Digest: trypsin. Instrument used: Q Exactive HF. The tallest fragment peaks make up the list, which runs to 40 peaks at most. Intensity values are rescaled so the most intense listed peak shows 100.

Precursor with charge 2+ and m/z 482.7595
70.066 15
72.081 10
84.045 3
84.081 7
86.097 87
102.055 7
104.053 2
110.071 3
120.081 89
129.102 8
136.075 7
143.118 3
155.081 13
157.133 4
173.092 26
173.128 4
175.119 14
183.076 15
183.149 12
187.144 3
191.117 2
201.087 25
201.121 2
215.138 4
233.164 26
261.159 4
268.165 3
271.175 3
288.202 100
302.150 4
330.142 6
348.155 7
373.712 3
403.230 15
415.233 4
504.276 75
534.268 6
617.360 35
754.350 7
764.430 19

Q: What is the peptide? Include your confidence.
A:
- EAFITDLR (confidence 99%)

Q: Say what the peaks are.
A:
ion	m/z
y1	175.119
y2	288.202
y3	403.230
y4	504.276
y5	617.360
y6	764.430
b2	201.087
b3	348.155
y2-17	271.175
y6-18^2	373.712
b2-18	183.076
b3-18	330.142
a1	102.055
a2	173.092
int. IT-28	187.144
int. IT	215.138
int. FI-28	233.164
int. FI	261.159
imm E-18	84.045
imm L/I	86.097
imm F	120.081

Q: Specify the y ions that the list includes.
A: y1, y2, y3, y4, y5 and y6.

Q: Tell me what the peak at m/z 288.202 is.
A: m/z 288.202 = y2; the last 2 residues (LR), charge 1+.

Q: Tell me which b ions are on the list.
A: b2 and b3.